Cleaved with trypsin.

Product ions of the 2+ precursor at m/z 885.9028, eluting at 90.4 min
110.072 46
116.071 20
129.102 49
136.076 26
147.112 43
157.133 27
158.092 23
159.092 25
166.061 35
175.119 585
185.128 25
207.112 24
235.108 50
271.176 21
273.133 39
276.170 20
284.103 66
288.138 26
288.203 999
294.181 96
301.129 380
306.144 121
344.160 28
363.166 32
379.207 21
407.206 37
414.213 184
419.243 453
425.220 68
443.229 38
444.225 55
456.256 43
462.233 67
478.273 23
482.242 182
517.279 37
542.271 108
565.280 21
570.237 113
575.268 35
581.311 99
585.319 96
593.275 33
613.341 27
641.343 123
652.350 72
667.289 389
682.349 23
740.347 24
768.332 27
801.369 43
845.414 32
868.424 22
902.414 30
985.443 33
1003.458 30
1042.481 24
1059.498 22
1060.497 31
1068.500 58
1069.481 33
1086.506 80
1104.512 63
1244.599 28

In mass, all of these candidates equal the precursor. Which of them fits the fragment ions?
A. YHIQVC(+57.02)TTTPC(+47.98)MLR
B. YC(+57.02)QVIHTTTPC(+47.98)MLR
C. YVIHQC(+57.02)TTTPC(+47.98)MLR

Candidate A, YHIQVC(+57.02)TTTPC(+47.98)MLR. Matching b and y ions: 14 for A, 10 for B and 11 for C.

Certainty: 0.90
Assigned peaks: 110.07: imm. H | 136.08: imm. Y | 158.09: y1-NH3 | 175.12: y1 | 271.18: y2-NH3 | 273.13: a2 | 288.20: y2 | 301.13: b2 | 379.21: internal HIQ | 414.21: b3 | 419.24: y3 | 478.27: internal HIQV | 542.27: b4 | 570.24: y4 | 613.34: a5 | 641.34: b5 | 667.29: y5 | 768.33: y6 | 801.37: b6 | 902.41: b7 | 1003.46: b8 | 1086.51: b9-H2O | 1104.51: b9